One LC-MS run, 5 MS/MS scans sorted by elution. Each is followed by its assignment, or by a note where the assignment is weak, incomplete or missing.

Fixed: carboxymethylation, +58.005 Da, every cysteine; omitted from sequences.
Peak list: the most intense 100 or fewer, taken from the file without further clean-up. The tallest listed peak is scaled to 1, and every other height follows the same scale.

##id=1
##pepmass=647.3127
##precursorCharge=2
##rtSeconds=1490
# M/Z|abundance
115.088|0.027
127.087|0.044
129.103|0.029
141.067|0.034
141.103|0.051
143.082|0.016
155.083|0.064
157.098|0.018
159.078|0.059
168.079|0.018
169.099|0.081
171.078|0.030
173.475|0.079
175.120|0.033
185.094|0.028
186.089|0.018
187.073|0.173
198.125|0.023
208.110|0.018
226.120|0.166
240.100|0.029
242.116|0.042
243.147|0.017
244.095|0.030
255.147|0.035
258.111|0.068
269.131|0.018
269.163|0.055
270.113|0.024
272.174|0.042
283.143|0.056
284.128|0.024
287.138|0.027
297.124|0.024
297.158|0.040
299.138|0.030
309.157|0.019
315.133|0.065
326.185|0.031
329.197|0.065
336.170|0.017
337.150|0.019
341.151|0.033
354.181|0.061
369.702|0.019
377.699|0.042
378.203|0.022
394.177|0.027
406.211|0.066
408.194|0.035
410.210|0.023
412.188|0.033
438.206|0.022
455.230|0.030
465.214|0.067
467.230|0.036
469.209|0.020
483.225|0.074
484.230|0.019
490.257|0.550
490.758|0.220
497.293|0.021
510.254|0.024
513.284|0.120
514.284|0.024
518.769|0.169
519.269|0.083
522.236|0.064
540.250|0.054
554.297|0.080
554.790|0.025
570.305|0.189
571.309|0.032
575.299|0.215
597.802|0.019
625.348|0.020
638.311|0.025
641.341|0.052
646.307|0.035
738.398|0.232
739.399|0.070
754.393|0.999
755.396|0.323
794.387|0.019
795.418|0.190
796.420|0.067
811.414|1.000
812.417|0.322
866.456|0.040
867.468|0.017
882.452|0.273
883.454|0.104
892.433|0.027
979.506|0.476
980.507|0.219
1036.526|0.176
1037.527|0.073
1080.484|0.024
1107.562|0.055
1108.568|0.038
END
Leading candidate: GEAGPAGP[Oxidation]AGP[Oxidation]AGPR, moderate, 75%; else none of these, very weak, 25%
Observed mass: 1292.611 Da
Peak identities: y9 = 811.414, y8 = 754.393, y11^2 = 490.257, y11 = 979.506, y8 isotope = 755.396, y9 isotope = 812.417, y10 = 882.452, y11^2 isotope = 490.758, y11 isotope = 980.507, y6 = 570.305, y12 = 1036.526, b2 = 187.073, y12^2 = 518.769, internal-AGP = 226.120, y5 = 513.284, y10 isotope = 883.454, y12^2 isotope = 519.269, internal-PA = 169.099, b6 = 483.225, y12 isotope = 1037.527, b3 = 258.111, b6-H2O = 465.214, y9^2 = 406.211, y3 = 329.197, b4 = 315.133, b7-H2O = 522.236, internal-GP = 155.083, a2 = 159.078, internal-GPAG = 283.143, y13 = 1107.562, b7 = 540.250, y7 = 641.341, internal-PA-CO = 141.103, internal-GP-CO = 127.087, internal-AGP[Oxidation] = 242.116, y2 = 272.174, y8^2 = 377.699, internal-AGPA = 297.158, y13 isotope = 1108.568, internal-PAGP[Oxidation]AG = 467.230, y2-NH3 = 255.147, b5 = 412.188, y1 = 175.120, y6 isotope = 571.309, internal-GP[Oxidation]AG = 299.138, internal-GP[Oxidation] = 171.078, a6 = 455.230, b3-H2O = 240.100, internal-P[Oxidation]A = 185.094, a4 = 287.138, b5-H2O = 394.177, precursor-H2O^2 = 638.311, y5 isotope = 514.284, b4-H2O = 297.124, y12-NH3^2 = 510.254, internal-PAGP[Oxidation]A = 410.210, y8^2 isotope = 378.203, b6 isotope = 484.230, y9-NH3 = 794.387, internal-P[Oxidation]A-CO = 157.098, internal-GP[Oxidation]-CO = 143.082

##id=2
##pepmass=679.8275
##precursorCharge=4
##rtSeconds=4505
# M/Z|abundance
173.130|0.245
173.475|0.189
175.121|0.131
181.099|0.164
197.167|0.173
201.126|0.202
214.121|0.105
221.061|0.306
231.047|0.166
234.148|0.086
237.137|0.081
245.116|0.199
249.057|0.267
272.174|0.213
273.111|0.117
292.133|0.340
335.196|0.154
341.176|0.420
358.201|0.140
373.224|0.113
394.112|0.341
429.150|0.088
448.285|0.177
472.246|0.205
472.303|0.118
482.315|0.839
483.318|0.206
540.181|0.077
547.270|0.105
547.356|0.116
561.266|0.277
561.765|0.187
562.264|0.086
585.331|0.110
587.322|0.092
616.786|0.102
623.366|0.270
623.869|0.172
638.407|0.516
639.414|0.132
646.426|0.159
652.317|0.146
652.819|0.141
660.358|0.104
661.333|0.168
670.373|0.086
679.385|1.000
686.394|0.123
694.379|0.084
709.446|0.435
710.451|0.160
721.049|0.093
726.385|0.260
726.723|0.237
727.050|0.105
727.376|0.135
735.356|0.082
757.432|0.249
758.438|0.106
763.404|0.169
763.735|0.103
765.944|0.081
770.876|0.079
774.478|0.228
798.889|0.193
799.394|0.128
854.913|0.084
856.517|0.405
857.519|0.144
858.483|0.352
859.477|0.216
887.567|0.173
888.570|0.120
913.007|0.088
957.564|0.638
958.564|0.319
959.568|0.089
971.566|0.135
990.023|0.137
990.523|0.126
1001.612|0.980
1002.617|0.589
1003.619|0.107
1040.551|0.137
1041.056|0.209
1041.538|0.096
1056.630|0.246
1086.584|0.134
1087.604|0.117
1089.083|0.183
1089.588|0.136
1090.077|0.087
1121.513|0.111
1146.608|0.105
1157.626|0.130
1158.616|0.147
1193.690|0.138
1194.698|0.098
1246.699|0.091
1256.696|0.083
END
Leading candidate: CSYQPTM[Dioxidation]EGVHTVHVTFAGVPIPR, moderate, 80%; else none of these, very weak, 20%
Observed mass: 2715.281 Da
Peak identities: y4 = 482.315, y9 = 957.564, y6 = 638.407, y7 = 709.446, y8 = 856.517, b3-H2O = 394.112, y9 isotope = 958.564, a2 = 221.061, b2 = 249.057, y20^3 = 726.385, y14-NH3^2 = 757.432, y10 = 1056.630, y20^3 isotope = 726.723, y2 = 272.174, y19^2 isotope = 1041.056, y4 isotope = 483.318, y20^2 = 1089.083, b2-H2O = 231.047, y7 isotope = 710.451, y8 isotope = 857.519, y11 = 1193.690, y18^2 = 990.023, y19^2 = 1040.551, y20^2 isotope = 1089.588, y6 isotope = 639.414, y1 = 175.121, y18^2 isotope = 990.523, y18^3 = 660.358, y11 isotope = 1194.698, y9 2nd isotope = 959.568, y14^2 = 765.944, b4 = 540.181

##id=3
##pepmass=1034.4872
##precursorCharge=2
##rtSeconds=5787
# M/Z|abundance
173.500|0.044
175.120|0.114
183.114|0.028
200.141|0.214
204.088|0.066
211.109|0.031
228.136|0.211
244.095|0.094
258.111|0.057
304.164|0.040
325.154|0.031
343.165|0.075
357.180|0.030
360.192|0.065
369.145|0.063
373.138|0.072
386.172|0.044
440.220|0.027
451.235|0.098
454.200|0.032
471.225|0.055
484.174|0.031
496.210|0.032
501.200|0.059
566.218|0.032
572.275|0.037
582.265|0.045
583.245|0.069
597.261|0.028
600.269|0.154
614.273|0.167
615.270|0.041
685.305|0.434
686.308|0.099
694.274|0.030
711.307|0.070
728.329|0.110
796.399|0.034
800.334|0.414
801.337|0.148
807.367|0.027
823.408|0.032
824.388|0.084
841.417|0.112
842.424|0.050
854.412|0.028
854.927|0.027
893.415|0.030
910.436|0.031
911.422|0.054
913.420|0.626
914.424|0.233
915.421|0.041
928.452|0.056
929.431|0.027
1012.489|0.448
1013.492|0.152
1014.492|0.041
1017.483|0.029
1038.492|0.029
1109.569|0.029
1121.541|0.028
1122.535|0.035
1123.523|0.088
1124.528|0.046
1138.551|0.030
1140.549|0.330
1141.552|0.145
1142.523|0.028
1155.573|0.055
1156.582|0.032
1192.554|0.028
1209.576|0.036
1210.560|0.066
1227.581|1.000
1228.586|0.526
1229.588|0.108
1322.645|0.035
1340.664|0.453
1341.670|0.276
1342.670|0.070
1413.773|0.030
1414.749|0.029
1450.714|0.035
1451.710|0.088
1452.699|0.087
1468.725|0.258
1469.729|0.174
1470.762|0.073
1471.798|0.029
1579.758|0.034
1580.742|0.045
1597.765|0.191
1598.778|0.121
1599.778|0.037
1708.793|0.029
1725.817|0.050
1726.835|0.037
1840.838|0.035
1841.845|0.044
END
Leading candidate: NLDQEQLSQVLDAM[Dioxidation]FER, strong, 90%
Mass error: +0.9 ppm
Intensity explained: 89%
Observed mass: 2066.960 Da
Peak identities: y10 = 1227.581, y7 = 913.420, y10 isotope = 1228.586, y11 = 1340.664, y8 = 1012.489, y5 = 685.305, y6 = 800.334, y9 = 1140.549, y11 isotope = 1341.670, y12 = 1468.725, y7 isotope = 914.424, a2 = 200.141, b2 = 228.136, y13 = 1597.765, y12 isotope = 1469.729, y4 = 614.273, b5 = 600.269, y8 isotope = 1013.492, y6 isotope = 801.337, y9 isotope = 1141.552, y13 isotope = 1598.778, y1 = 175.120, b7 = 841.417, b6 = 728.329, y10 2nd isotope = 1229.588, y5 isotope = 686.308, y3 = 451.235, internal-DQ = 244.095, y12-NH3 = 1451.710, y9-NH3 = 1123.523, b7-NH3 = 824.388, b3 = 343.165, internal-DQE = 373.138, y11 2nd isotope = 1342.670, b6-NH3 = 711.307, b5-NH3 = 583.245, y10-NH3 = 1210.560, internal-DQEQ = 501.200, internal-QE = 258.111, b8 = 928.452, b10 = 1155.573, b4 = 471.225, b8-NH3 = 911.422, b7 isotope = 842.424, y14 = 1725.817, y9-NH3 isotope = 1124.528, y13-NH3 = 1580.742, internal-QEQ = 386.172, y7 2nd isotope = 915.421, y8 2nd isotope = 1014.492, y2 = 304.164, y13 2nd isotope = 1599.778, y14 isotope = 1726.835, a5 = 572.275, y10-H2O = 1209.576, y11-H2O = 1322.645, y12-H2O = 1450.714, y9-H2O = 1122.535, y13-H2O = 1579.758, b10 isotope = 1156.582, b7-H2O = 823.408, b4-NH3 = 454.200, b2-NH3 = 211.109, b8-H2O = 910.436, b3-H2O = 325.154, internal-LDQ = 357.180, b10-NH3 = 1138.551, b9-H2O = 1038.492, y14-NH3 = 1708.793, y14-H2O^2 = 854.412

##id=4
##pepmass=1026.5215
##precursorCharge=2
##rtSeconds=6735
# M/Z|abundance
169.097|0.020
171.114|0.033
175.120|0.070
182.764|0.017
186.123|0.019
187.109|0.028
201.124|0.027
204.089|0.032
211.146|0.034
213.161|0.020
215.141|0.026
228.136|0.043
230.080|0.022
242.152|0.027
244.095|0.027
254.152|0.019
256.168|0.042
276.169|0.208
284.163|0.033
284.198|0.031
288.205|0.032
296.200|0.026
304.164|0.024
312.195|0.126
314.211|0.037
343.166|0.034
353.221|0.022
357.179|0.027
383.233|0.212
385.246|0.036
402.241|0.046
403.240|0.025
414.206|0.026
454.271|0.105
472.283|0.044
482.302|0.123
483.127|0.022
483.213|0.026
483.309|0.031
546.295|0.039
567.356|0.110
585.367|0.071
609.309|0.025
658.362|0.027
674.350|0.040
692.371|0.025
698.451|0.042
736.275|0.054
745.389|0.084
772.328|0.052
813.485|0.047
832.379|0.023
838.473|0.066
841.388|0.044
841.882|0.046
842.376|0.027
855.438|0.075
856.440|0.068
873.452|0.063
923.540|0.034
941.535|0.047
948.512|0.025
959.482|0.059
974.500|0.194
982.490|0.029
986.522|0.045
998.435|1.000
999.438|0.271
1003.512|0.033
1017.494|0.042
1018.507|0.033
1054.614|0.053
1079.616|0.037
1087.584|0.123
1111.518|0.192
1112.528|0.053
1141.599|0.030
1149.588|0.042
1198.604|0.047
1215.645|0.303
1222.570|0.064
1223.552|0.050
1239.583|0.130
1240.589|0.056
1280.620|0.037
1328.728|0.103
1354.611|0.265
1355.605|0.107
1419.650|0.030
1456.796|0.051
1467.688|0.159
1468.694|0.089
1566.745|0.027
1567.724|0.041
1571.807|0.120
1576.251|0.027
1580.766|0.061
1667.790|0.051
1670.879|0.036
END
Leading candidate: AVITSLLDQIPEM[Dioxidation]FADTR, strong, 90%
Mass error: +1.9 ppm
Intensity explained: 54%
Observed mass: 2051.028 Da
Peak identities: y8 = 998.435, y8 isotope = 999.438, y11 = 1354.611, y2 = 276.169, y9 = 1111.518, y12 = 1467.688, y10 = 1239.583, b6-H2O = 567.356, y11 isotope = 1355.605, b5-H2O = 454.271, y12 isotope = 1468.694, b6 = 585.367, y1 = 175.120, y10-NH3 = 1222.570, y13 = 1580.766, y10 isotope = 1240.589, b10 = 1054.614, y9 isotope = 1112.528, y6 = 772.328, y14 = 1667.790, b9 = 941.535, b8 = 813.485, b5 = 472.283, b7 = 698.451, internal-VIT = 314.211, b4 = 385.246, b9-H2O = 923.540, internal-IP = 211.146, b2 = 171.114, b3 = 284.198, y17-NH3^2 = 982.490, internal-LDQ = 357.179, internal-DQ = 244.095, internal-SL = 201.124, internal-QI = 242.152, internal-IT = 215.141, internal-VIT-H2O = 296.200, y5 = 609.309, internal-VI = 213.161

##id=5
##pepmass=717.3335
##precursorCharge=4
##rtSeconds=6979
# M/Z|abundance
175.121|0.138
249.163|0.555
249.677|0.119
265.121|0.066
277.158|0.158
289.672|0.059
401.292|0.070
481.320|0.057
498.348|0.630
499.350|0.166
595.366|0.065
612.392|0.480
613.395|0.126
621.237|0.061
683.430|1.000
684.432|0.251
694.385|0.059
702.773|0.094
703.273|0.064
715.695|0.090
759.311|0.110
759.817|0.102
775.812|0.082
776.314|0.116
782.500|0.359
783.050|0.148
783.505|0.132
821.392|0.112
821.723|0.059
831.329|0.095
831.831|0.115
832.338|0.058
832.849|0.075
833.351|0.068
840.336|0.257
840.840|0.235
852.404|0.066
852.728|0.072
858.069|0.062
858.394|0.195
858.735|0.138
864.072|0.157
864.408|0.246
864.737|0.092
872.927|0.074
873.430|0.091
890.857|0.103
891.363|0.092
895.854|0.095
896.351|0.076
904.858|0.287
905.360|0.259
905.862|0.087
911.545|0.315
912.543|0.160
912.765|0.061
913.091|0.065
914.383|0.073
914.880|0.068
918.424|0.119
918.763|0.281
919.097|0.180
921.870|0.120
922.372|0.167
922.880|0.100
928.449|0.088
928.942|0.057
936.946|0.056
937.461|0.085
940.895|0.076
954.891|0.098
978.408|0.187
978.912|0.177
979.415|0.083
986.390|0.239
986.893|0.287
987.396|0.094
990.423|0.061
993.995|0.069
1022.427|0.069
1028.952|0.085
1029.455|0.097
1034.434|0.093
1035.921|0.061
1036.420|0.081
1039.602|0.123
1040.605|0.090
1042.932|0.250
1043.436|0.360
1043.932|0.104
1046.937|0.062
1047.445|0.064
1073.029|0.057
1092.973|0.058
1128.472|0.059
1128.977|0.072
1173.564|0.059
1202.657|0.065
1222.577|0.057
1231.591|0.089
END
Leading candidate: IYEDSDSALQLEDFYQEVANPLLR with a calcium ion in place of two protons (+37.947 Da); the site is not settled, strong, 90%
Observed mass: 2865.305 Da
Peak identities: y6 = 683.430, y4 = 498.348, a2 = 249.163, y5 = 612.392, y7 = 782.500, y8 = 911.545, y6 isotope = 684.432, y4 isotope = 499.350, y8 isotope = 912.543, b2 = 277.158, y1 = 175.121, y7 isotope = 783.505, y5 isotope = 613.395, y9 = 1039.602, y4^2 = 249.677, y14^2 isotope = 873.430, y9 isotope = 1040.605, y15-NH3^2 = 928.449, y14^2 = 872.927, y3 = 401.292, y10 = 1202.657, y5-NH3 = 595.366, y20^2 = 1173.564, y21-NH3^2 = 1222.577, y4-NH3 = 481.320, y15^2 = 936.946

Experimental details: Organism: Sus scrofa. Recorded for this sample: material: small intestinal submucosa; treatment: decellularized (commercial). Digested with trypsin. Run on Orbitrap Fusion.